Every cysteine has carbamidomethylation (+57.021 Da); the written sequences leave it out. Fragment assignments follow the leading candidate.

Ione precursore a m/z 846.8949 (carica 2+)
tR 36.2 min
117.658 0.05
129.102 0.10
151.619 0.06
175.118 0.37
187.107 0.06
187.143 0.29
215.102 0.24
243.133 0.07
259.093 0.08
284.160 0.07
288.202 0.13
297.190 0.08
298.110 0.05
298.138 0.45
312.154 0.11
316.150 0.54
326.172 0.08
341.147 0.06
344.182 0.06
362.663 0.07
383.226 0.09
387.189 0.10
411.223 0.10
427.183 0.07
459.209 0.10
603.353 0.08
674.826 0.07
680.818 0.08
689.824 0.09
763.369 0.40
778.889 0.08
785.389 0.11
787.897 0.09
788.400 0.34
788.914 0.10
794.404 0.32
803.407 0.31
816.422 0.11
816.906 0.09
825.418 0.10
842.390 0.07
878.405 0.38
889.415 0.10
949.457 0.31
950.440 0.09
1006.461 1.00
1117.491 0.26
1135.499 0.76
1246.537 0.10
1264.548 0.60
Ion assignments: 175.118 -> y(1), 288.202 -> y(2), 603.353 -> y(5), 763.369 -> y(6), 878.405 -> y(7), 949.457 -> y(8), 1006.461 -> y(9), 1135.499 -> y(10), 1264.548 -> y(11), 215.102 -> b(2), 316.150 -> b(3), 1117.491 -> y(10)-H2O, 1246.537 -> y(11)-H2O, 680.818 -> y(12)-NH3^2, 298.138 -> b(3)-H2O, 411.223 -> b(4)-H2O, 187.107 -> a(2), 243.133 -> internal LE, 259.093 -> internal EE, 326.172 -> internal TLE-H2O, 344.182 -> internal TLE, 459.209 -> internal DTLE
Shortlist: {"VDTLEEGADCSEVLR": "near certain, 99%"}
Modified residues: only the fixed ones
Calculated mass: 1691.7672 Da
Mass error: +4.7 ppm
Share of listed intensity explained: 66%
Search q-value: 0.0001
Protein match: Dynamin-related protein DRPA (TGGT1_267800, A0A125YR14)
Position in protein: 207-221
Organism: Toxoplasma gondii
Stretches of unproven order: V1-D2, S11-V13

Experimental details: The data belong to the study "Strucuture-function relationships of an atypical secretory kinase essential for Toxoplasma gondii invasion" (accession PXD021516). Derived from Toxoplasma gondii GT1. The enzyme used for digestion was trypsin. Instrument | Q Exactive Plus.